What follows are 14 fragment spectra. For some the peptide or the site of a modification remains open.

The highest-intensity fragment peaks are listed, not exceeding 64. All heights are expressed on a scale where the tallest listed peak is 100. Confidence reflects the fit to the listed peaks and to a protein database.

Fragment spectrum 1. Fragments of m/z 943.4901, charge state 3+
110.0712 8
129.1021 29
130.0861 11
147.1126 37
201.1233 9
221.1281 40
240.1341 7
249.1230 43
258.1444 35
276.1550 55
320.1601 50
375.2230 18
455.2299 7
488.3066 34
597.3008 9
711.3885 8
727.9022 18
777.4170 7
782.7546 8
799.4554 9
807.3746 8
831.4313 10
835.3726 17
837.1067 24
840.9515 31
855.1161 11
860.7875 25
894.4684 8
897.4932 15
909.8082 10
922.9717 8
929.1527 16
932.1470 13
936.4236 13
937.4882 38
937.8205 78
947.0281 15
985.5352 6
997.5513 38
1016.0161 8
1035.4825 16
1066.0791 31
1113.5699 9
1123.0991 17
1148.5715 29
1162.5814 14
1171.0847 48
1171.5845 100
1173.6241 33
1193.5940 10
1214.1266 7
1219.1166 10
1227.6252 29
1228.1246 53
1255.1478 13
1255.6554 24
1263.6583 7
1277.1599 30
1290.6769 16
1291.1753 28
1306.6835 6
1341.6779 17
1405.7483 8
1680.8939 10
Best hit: TFAYTNHTVLPEALERWPVDLVEK (confidence 99%)
Ions assigned: 110.0712 = imm(H); 129.1021 = y1-H2O; 130.0861 = y1-NH3; 147.1126 = y1; 201.1233 = int. TV; 221.1281 = a2; 249.1230 = b2; 258.1444 = y2-H2O; 276.1550 = y2; 320.1601 = b3; 375.2230 = y3; 488.3066 = y4; 727.9022 = y12 2+; 799.4554 = y7; 807.3746 = a7; 835.3726 = b7; 837.1067 = y21 3+; 840.9515 = y14 2+; 860.7875 = y22 3+; 897.4932 = y15 2+; 909.8082 = y23 3+; 936.4236 = b8; 937.4882 = prec-H2O 3+; 937.8205 = prec-NH3 3+; 947.0281 = y16 2+; 985.5352 = y8; 997.5513 = y17 2+; 1035.4825 = b9; 1066.0791 = y18 2+; 1113.5699 = b19 2+; 1123.0991 = y19 2+; 1148.5715 = b10; 1171.0847 = b20 2+; 1171.5845 = b20 2+ iso1; 1173.6241 = y20 2+; 1219.1166 = b21-NH3 2+; 1227.6252 = b21 2+; 1228.1246 = b21 2+ iso1; 1255.1478 = y21 2+; 1255.6554 = y21 2+ iso1; 1277.1599 = b22 2+; 1290.6769 = y22 2+; 1291.1753 = y22 2+ iso1; 1341.6779 = b23 2+; 1680.8939 = y14

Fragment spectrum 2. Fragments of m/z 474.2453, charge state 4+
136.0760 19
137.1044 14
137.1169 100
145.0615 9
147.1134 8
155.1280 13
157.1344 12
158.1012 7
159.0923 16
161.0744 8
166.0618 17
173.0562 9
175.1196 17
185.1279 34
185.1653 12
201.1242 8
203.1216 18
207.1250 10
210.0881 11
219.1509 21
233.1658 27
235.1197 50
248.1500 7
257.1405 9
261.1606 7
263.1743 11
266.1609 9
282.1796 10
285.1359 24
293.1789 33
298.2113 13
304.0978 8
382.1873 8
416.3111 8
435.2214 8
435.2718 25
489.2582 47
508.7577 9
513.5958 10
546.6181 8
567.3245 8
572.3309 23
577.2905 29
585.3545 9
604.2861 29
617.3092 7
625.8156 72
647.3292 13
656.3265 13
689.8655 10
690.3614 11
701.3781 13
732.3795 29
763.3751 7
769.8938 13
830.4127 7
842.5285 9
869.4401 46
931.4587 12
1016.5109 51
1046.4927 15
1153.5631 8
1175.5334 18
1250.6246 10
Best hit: N[Deamidated]GMVLKPHFHKDWQR (confidence 99%)
Ions assigned: 145.0615 = a2; 159.0923 = imm(W); 173.0562 = b2; 175.1196 = y1; 304.0978 = b3; 382.1873 = int. PHF; 435.2214 = y6 2+; 489.2582 = y3; 508.7577 = y7 2+; 577.2905 = y8 2+; 604.2861 = y4; 617.3092 = y9-NH3 2+; 625.8156 = y9 2+; 689.8655 = y10 2+; 690.3614 = y10 2+ iso1; 732.3795 = y5; 869.4401 = y6; 1016.5109 = y7; 1153.5631 = y8; 1250.6246 = y9

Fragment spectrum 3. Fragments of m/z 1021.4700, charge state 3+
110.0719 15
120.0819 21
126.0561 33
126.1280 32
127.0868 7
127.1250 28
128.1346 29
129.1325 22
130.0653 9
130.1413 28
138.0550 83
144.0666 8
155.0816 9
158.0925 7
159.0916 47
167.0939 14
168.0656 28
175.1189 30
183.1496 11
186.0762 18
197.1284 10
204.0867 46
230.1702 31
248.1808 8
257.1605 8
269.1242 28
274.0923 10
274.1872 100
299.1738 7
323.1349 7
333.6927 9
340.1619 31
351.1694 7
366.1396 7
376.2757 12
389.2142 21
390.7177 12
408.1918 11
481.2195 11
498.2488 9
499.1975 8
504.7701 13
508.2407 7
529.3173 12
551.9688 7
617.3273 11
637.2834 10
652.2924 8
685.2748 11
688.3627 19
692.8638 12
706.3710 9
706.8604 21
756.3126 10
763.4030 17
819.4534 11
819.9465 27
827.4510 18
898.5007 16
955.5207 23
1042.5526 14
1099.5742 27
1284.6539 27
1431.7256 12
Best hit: [Carbamyl]-QLGC[Carbamidomethyl]GWAMSAPGNAWFGQGSGPIALDDVR isolated at M+1 (confidence 50%) or [Carbamyl]-QLGC[Carbamidomethyl]GWAMSAPGN[Deamidated]AWFGQGSGPIALDDVR (confidence 35%) or [Carbamyl]-Q[Deamidated]LGC[Carbamidomethyl]GWAMSAPGNAWFGQGSGPIALDDVR (confidence 5%)
Ions assigned for the first candidate: 120.0819 = imm(F); 158.0925 = y1-NH3; 159.0916 = imm(W); 175.1189 = y1; 257.1605 = a2; 269.1242 = int. PGN; 274.1872 = y2; 340.1619 = int. APGN; 389.2142 = y3; 617.3273 = y5; 688.3627 = y6; 898.5007 = y8; 955.5207 = y9; 1042.5526 = y10; 1099.5742 = y11; 1284.6539 = y13; 1431.7256 = y14

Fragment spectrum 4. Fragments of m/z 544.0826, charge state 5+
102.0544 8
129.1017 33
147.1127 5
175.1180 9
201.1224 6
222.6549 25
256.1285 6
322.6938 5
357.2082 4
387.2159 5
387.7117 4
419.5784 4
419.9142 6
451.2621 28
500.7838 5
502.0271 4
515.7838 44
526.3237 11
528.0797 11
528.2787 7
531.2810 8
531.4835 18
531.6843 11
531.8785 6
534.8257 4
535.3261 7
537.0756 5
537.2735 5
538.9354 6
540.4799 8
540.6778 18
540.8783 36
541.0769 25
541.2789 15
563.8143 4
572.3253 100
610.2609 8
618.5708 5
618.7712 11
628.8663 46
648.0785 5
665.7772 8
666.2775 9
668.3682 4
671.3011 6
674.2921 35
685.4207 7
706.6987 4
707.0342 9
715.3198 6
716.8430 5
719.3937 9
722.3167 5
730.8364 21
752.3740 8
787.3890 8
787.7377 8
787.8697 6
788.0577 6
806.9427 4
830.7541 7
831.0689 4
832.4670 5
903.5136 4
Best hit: KVENEDM[Oxidation]NKDQILLEKEAELRR (confidence 99%)
Ions assigned: 102.0544 = imm(E); 175.1180 = y1; 222.6549 = y3 2+; 322.6938 = y5 2+; 357.2082 = b3; 387.2159 = y6 2+; 419.5784 = y10 3+; 419.9142 = y10 3+ iso1; 451.2621 = y7 2+; 515.7838 = y8 2+; 531.2810 = prec-CH4SO 5+; 531.4835 = prec-CH4SO 5+ iso1; 531.6843 = prec-CH4SO 5+ iso2; 540.4799 = prec-H2O 5+; 540.6778 = prec-NH3 5+; 540.8783 = prec-NH3 5+ iso1; 541.0769 = prec-NH3 5+ iso2; 541.2789 = prec-NH3 5+ iso3; 563.8143 = y9-NH3 2+; 572.3253 = y9 2+; 610.2609 = b10 2+; 628.8663 = y10 2+; 665.7772 = b11-NH3 2+; 666.2775 = b11-NH3 2+ iso1; 674.2921 = b11 2+; 685.4207 = y11 2+; 715.3198 = b6; 722.3167 = b12-NH3 2+; 730.8364 = b12 2+; 787.3890 = b13 2+; 806.9427 = y13 2+

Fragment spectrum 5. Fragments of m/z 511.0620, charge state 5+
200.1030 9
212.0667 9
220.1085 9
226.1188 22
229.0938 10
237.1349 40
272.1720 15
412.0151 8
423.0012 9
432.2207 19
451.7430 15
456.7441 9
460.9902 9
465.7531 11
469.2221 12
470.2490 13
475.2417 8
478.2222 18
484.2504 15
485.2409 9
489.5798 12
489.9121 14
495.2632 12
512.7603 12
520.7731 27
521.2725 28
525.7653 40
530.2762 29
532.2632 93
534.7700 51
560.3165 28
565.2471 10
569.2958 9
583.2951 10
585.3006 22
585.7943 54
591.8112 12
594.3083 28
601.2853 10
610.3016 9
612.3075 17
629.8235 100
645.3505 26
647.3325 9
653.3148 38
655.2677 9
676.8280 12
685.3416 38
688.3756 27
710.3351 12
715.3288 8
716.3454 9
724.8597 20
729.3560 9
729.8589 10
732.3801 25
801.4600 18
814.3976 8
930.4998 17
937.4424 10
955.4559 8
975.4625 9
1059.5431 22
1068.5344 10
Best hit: VHSESDKAITPQAQEELQKQER (confidence 99%)
Ions assigned: 200.1030 = int. QA; 226.1188 = int. PQ; 237.1349 = b2; 432.2207 = y3; 456.7441 = y7-H2O 2+; 465.7531 = y7 2+; 475.2417 = b9-H2O 2+; 484.2504 = b9 2+; 521.2725 = y8-H2O 2+; 525.7653 = b10-H2O 2+; 530.2762 = y8 2+; 534.7700 = b10 2+; 560.3165 = y4; 583.2951 = b11 2+; 585.3006 = y9-H2O 2+; 585.7943 = y9-NH3 2+; 594.3083 = y9 2+; 629.8235 = y10 2+; 647.3325 = b12 2+; 655.2677 = b6; 685.3416 = y11-NH3 2+; 688.3756 = y5; 801.4600 = y6; 930.4998 = y7; 1059.5431 = y8; 1068.5344 = b10
Probably mixed in: NNSDKDQSLGNWR, charge 3, m/z 511.91; its peaks: 229.0938 = b2; 532.2632 = y4; 645.3505 = y5; 732.3801 = y6; 975.4625 = y8

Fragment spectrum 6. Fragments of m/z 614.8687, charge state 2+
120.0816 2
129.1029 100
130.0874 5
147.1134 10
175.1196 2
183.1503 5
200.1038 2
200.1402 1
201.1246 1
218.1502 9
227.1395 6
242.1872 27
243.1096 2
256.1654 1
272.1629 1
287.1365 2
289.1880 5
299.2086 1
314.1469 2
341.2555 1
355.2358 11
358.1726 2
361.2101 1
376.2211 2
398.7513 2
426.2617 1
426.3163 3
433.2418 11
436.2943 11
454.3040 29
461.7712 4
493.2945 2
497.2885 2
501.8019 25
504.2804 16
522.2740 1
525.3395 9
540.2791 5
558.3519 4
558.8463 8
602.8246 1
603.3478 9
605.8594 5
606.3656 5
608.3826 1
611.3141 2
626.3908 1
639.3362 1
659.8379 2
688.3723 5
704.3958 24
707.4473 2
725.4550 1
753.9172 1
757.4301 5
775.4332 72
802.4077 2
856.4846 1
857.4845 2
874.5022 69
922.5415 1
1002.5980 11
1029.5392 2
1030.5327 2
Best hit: [Acetyl]-ALKVATVAGSAAK (confidence 99%)
Ions assigned: 129.1029 = y1-H2O; 130.0874 = y1-NH3; 147.1134 = y1; 200.1402 = y2-H2O; 201.1246 = y2-NH3; 218.1502 = y2; 227.1395 = b2; 242.1872 = int. LK; 272.1629 = y3-NH3; 287.1365 = int. AGSA; 289.1880 = y3; 299.2086 = int. KVA; 341.2555 = int. LKV; 355.2358 = b3; 376.2211 = y4; 398.7513 = b8 2+; 433.2418 = y5; 436.2943 = b4-H2O; 454.3040 = b4; 461.7712 = b10-H2O 2+; 493.2945 = y11-NH3 2+; 497.2885 = b11-H2O 2+; 501.8019 = y11 2+; 504.2804 = y6; 525.3395 = b5; 603.3478 = y7; 605.8594 = prec-H2O 2+; 606.3656 = prec-H2O 2+ iso1; 608.3826 = b6-H2O; 626.3908 = b6; 704.3958 = y8; 707.4473 = b7-H2O; 725.4550 = b7; 757.4301 = y9-H2O; 775.4332 = y9; 856.4846 = y10-H2O; 874.5022 = y10; 922.5415 = b10-H2O; 1002.5980 = y11

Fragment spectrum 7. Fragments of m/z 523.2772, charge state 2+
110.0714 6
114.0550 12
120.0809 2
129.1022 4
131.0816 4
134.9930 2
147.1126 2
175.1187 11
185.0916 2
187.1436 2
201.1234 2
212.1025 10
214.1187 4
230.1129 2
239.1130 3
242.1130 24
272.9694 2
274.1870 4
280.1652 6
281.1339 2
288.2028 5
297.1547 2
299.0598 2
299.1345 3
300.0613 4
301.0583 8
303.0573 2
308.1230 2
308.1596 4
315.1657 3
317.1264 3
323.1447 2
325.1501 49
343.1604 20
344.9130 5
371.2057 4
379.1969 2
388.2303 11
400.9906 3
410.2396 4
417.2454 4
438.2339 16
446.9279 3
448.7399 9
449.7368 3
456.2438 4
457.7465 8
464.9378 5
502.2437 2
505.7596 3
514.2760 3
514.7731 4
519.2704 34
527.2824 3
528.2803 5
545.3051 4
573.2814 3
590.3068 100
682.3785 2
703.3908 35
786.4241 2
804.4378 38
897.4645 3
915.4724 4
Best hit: [Acetyl]-AQTLAMNVR (confidence 99%)
Ions assigned: 114.0550 = b1; 175.1187 = y1; 212.1025 = int. QT-H2O; 214.1187 = a2; 230.1129 = int. QT; 242.1130 = b2; 274.1870 = y2; 315.1657 = a3; 317.1264 = int. AMN; 325.1501 = b3-H2O; 343.1604 = b3; 371.2057 = y3-NH3; 388.2303 = y3; 438.2339 = b4-H2O; 456.2438 = b4; 457.7465 = y8-H2O 2+; 502.2437 = y4-NH3; 514.2760 = prec-H2O 2+; 514.7731 = prec-H2O 2+ iso1; 519.2704 = y4; 527.2824 = b5; 573.2814 = y5-NH3; 590.3068 = y5; 703.3908 = y6; 786.4241 = y7-H2O; 804.4378 = y7; 915.4724 = y8-NH3

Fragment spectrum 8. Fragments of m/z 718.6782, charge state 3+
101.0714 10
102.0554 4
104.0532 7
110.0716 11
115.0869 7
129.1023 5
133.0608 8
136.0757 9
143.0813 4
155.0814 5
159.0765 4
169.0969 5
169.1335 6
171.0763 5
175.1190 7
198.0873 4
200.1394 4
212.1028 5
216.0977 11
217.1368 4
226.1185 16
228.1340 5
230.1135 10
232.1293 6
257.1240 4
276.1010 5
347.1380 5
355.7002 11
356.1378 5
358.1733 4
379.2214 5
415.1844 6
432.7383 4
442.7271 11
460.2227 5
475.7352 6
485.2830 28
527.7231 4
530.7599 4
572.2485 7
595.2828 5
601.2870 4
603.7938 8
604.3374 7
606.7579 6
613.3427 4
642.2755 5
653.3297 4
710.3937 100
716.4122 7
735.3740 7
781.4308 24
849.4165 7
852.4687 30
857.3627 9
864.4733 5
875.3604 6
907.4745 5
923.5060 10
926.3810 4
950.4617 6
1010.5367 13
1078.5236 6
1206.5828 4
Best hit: MSHPSGPYSQASAAAPQPAAAR isolated at M+1 (confidence 90%)
Ions assigned: 101.0714 = imm(Q); 104.0532 = imm(M); 110.0716 = imm(H); 115.0869 = int. AA-CO; 136.0757 = imm(Y); 143.0813 = int. AA; 155.0814 = int. GP; 159.0765 = int. AS; 169.0969 = int. AP; 175.1190 = y1; 198.0873 = int. SQ-H2O; 212.1028 = int. ASA-H2O; 216.0977 = int. SQ; 226.1185 = int. PQ; 230.1135 = int. ASA; 355.7002 = y7 2+; 356.1378 = b3; 358.1733 = int. QASA; 485.2830 = y5; 527.7231 = b10-H2O 2+; 572.2485 = b11 2+; 606.7579 = b12-H2O 2+; 613.3427 = y6; 642.2755 = b13-H2O 2+; 710.3937 = y7; 781.4308 = y8; 852.4687 = y9; 857.3627 = b8; 923.5060 = y10; 926.3810 = b9-H2O; 1010.5367 = y11

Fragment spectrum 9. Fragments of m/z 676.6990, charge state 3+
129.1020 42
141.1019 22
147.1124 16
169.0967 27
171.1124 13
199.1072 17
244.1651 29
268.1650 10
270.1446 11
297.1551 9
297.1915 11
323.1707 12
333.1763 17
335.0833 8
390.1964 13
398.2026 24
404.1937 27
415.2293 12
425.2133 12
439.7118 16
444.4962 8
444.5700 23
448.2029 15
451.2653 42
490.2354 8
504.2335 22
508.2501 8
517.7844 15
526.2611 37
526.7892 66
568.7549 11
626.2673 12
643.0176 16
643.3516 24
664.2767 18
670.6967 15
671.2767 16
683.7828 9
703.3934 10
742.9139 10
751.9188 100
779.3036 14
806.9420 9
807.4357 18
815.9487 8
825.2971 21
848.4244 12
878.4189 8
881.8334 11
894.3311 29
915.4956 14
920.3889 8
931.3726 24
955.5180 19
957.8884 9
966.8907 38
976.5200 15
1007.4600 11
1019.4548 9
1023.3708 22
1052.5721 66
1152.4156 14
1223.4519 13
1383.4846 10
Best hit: TPAQQPGPAKPPTQQVGTPK (confidence 99%)
Ions assigned: 129.1020 = y1-H2O; 141.1019 = int. PA-CO; 147.1124 = y1; 169.0967 = int. PA; 171.1124 = a2; 199.1072 = b2; 244.1651 = y2; 270.1446 = b3; 297.1551 = int. PAQ; 297.1915 = int. PAK; 323.1707 = int. PGPA; 398.2026 = b4; 425.2133 = int. PAQQ; 451.2653 = int. PGPAK; 508.2501 = b5-H2O; 517.7844 = y10-H2O 2+; 526.2611 = b5; 526.7892 = y10 2+; 643.0176 = y19 3+; 643.3516 = y19 3+ iso1; 670.6967 = prec-H2O 3+; 703.3934 = y14 2+; 742.9139 = y15-H2O 2+; 751.9188 = y15 2+; 806.9420 = y16-H2O 2+; 807.4357 = y16-NH3 2+; 815.9487 = y16 2+; 848.4244 = b9; 915.4956 = y18 2+; 955.5180 = y9; 976.5200 = b10; 1052.5721 = y10

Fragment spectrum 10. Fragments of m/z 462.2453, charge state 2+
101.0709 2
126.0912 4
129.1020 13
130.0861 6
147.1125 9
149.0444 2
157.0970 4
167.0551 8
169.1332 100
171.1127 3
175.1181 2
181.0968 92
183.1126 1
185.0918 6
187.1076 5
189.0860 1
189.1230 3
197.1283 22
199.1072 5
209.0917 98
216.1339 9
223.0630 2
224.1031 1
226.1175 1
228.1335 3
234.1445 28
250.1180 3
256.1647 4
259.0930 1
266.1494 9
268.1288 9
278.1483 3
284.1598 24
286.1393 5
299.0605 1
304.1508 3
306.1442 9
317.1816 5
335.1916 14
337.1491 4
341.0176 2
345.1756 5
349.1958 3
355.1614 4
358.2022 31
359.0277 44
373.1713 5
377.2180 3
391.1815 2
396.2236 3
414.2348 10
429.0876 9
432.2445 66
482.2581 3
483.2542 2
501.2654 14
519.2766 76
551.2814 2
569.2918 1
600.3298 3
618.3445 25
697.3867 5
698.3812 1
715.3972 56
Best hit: [Gln->pyro-Glu]-QPPVSPTSK (confidence 99%)
Ions assigned: 101.0709 = imm(Q); 129.1020 = y1-H2O; 130.0861 = y1-NH3; 147.1125 = y1; 157.0970 = int. SP-CO; 169.1332 = int. PV-CO; 171.1127 = int. PT-CO; 181.0968 = a2; 185.0918 = int. SP; 187.1076 = int. VS; 189.0860 = int. TS; 197.1283 = int. PV; 199.1072 = int. PT; 209.0917 = b2; 216.1339 = y2-H2O; 234.1445 = y2; 266.1494 = int. PVS-H2O; 268.1288 = int. SPT-H2O; 278.1483 = a3; 284.1598 = int. PVS; 286.1393 = int. SPT; 306.1442 = b3; 317.1816 = y3-H2O; 335.1916 = y3; 349.1958 = y7-H2O 2+; 358.2022 = y7 2+; 373.1713 = int. SPTS; 414.2348 = y4-H2O; 432.2445 = y4; 482.2581 = int. PVSPT; 501.2654 = y5-H2O; 519.2766 = y5; 569.2918 = int. PVSPTS; 600.3298 = y6-H2O; 618.3445 = y6; 697.3867 = y7-H2O; 715.3972 = y7

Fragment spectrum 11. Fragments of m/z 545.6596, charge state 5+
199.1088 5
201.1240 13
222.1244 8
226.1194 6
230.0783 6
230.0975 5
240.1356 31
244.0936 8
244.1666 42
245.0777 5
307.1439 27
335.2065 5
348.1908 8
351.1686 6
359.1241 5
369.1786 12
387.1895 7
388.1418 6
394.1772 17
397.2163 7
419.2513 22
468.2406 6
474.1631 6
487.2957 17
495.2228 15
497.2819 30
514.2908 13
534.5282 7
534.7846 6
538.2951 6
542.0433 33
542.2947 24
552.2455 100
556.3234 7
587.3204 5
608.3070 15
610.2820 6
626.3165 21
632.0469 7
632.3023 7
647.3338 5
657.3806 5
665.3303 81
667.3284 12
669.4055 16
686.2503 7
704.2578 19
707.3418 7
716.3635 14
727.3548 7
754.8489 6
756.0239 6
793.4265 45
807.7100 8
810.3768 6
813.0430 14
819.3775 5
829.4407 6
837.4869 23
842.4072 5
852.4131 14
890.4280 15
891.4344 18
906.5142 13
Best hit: LSSGNEENKKEEDNDEIKIGTSC[Carbamidomethyl]K (confidence 99%)
Ions assigned: 201.1240 = b2; 307.1439 = y2; 369.1786 = int. KEE-H2O; 387.1895 = int. KEE; 394.1772 = y3; 397.2163 = y7 2+; 495.2228 = y4; 552.2455 = y5; 665.3303 = y6; 754.8489 = y13 2+; 756.0239 = y19 3+; 793.4265 = y7; 813.0430 = y21 3+; 819.3775 = y14 2+; 906.5142 = y8

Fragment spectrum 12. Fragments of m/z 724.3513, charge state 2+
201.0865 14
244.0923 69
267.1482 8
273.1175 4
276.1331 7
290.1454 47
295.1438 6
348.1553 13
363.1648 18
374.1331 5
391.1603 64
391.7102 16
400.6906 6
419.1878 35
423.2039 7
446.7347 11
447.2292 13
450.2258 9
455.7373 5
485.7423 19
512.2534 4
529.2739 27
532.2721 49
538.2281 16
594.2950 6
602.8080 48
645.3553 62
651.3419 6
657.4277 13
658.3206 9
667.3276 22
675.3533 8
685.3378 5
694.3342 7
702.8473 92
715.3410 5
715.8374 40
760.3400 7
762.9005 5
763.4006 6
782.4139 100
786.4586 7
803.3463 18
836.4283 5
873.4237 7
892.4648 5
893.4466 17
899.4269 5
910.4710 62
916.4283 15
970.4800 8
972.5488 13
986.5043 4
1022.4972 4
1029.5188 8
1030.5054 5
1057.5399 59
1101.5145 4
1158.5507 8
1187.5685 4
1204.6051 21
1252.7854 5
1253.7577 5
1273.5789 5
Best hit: [Carbamyl]-AEFFQHLIEDR (confidence 99%)
Ions assigned: 244.0923 = b2; 267.1482 = int. FF-CO; 273.1175 = y2-NH3; 276.1331 = int. FQ; 290.1454 = y2; 295.1438 = int. FF; 363.1648 = a3; 391.1603 = b3; 391.7102 = y6 2+; 419.1878 = y3; 423.2039 = int. FFQ; 446.7347 = y7-H2O 2+; 447.2292 = y7-NH3 2+; 455.7373 = y7 2+; 529.2739 = y8 2+; 532.2721 = y4; 538.2281 = b4; 594.2950 = y9-NH3 2+; 602.8080 = y9 2+; 645.3553 = y5; 658.3206 = y10-H2O 2+; 667.3276 = y10 2+; 715.3410 = prec-H2O 2+; 715.8374 = prec-NH3 2+; 782.4139 = y6; 803.3463 = b6; 892.4648 = y7-H2O; 893.4466 = y7-NH3; 910.4710 = y7; 916.4283 = b7; 1029.5188 = b8; 1057.5399 = y8; 1158.5507 = b9; 1204.6051 = y9; 1273.5789 = b10

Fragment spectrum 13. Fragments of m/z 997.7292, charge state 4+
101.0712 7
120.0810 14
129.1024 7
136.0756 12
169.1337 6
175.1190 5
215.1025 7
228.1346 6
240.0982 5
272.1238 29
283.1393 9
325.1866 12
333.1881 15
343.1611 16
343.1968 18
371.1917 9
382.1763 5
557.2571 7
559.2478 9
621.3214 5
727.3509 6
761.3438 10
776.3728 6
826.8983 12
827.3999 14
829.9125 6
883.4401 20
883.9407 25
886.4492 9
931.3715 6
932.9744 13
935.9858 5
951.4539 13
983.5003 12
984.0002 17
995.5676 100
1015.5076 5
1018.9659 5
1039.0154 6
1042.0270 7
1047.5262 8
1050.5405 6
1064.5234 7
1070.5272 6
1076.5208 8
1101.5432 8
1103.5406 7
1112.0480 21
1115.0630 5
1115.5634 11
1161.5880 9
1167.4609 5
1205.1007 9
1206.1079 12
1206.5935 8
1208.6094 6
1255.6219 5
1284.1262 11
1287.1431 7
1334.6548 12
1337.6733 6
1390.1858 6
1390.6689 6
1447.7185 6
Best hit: VDGVADGFTGSGQQTGTSVEQTVIAQSQHHQQFLDASR isolated at M+1 (confidence 90%)
Ions assigned: 101.0712 = imm(Q); 120.0810 = imm(F); 175.1190 = y1; 215.1025 = b2; 228.1346 = int. GVA; 272.1238 = b3; 333.1881 = y3; 343.1611 = int. DGVA; 343.1968 = a4; 371.1917 = b4; 557.2571 = b6; 727.3509 = y12 2+; 761.3438 = b8; 826.8983 = y14 2+; 827.3999 = y14 2+ iso1; 883.4401 = y15 2+; 883.9407 = y15 2+ iso1; 932.9744 = y16 2+; 983.5003 = y17 2+; 984.0002 = y17 2+ iso1; 1039.0154 = y18-NH3 2+; 1047.5262 = y18 2+; 1101.5432 = y9; 1103.5406 = y19-NH3 2+; 1112.0480 = y19 2+; 1161.5880 = y20 2+; 1205.1007 = y21 2+; 1255.6219 = y22 2+; 1284.1262 = y23 2+; 1334.6548 = y24 2+

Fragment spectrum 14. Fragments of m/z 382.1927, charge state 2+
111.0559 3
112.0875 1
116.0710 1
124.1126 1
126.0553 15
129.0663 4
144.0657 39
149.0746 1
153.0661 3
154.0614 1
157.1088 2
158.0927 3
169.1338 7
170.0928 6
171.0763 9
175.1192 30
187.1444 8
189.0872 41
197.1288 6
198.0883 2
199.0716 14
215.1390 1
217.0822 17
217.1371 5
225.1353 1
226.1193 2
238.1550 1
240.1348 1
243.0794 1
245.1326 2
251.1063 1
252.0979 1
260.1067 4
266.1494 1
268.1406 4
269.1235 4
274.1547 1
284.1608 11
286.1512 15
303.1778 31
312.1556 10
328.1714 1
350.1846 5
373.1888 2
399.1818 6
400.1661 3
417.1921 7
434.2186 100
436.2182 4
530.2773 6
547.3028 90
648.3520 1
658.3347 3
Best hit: DTLMQR (confidence 99%)
Ions assigned: 112.0875 = imm(R-NH3); 157.1088 = y1-H2O; 158.0927 = y1-NH3; 175.1192 = y1; 187.1444 = int. TL-CO; 189.0872 = a2; 197.1288 = int. TL-H2O; 199.0716 = b2-H2O; 215.1390 = int. TL; 217.0822 = b2; 217.1371 = int. LM-CO; 245.1326 = int. LM; 260.1067 = int. MQ; 274.1547 = y4 2+; 286.1512 = y2-NH3; 303.1778 = y2; 312.1556 = b3-H2O; 373.1888 = prec-H2O 2+; 417.1921 = y3-NH3; 434.2186 = y3; 530.2773 = y4-NH3; 547.3028 = y4; 648.3520 = y5

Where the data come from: Source species: Homo sapiens. Digestion: trypsin. These are HCD spectra.